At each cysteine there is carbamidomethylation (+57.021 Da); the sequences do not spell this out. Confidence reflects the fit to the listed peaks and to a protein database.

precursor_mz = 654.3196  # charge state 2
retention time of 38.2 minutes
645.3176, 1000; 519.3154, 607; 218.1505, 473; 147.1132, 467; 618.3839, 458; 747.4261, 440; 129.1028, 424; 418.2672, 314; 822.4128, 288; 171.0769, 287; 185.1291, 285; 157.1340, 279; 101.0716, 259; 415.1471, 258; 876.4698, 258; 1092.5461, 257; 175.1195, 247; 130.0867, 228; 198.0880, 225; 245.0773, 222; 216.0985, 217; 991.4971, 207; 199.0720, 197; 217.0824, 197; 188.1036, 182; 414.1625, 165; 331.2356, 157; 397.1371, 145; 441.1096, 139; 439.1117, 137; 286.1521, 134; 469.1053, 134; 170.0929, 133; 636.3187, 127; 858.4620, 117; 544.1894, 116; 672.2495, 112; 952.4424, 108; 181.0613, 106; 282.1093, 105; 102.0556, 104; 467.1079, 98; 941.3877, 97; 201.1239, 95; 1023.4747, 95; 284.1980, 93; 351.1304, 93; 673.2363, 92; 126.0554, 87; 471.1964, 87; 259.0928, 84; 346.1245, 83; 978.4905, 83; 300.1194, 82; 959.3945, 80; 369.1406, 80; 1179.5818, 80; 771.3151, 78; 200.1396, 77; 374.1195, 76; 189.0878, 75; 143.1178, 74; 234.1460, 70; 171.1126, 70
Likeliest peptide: QSTDEEVTSLAK - very high
Modified residues: none
Molecular formula: C53H90N14O24
Theoretical neutral mass: 1306.6252 Da
Precursor mass error: -0.5 ppm
Bond coverage: 11 of 11
Protein: Transcription elongation factor A protein 1 (TCEA1, P23193)
Species: Homo sapiens
Observed mass: 1306.625 Da
Order not shown by the fragments: none
Assigned peaks:
- y1, 147.11
- y2, 218.15
- y3, 331.24
- y4, 418.27
- y5, 519.32
- y6, 618.38
- y7, 747.43
- y8, 876.47
- y9, 991.50
- y10, 1092.55
- y11, 1179.58
- b2, 216.10
- y1-H2O, 129.10
- y1-NH3, 130.09
- y2-H2O, 200.14
- y2-NH3, 201.12
- y8-H2O, 858.46
- b2-H2O, 198.09
- b2-NH3, 199.07
- b3-NH3, 300.12
- b4-H2O, 414.16
- b4-NH3, 415.15
- b5-NH3, 544.19
- b6-H2O, 672.25
- b6-NH3, 673.24
- b7-H2O, 771.32
- b9-H2O, 959.39
- a1, 101.07
- a2, 188.10
- parent-H2O²⁺, 645.32
- int(LA-CO), 157.13
- int(ST-H2O), 171.08
- int(LA), 185.13
- int(ST), 189.09
- int(TD), 217.08
- int(DE), 245.08
- int(EE), 259.09
- int(TDE), 346.12
- int(DEE), 374.12
- imm E, 102.06

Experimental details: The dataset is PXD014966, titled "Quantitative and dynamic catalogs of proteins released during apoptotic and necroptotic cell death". The biological source of the sample is Homo sapiens. The sample was digested using trypsin. Peptide fragmentation: HCD.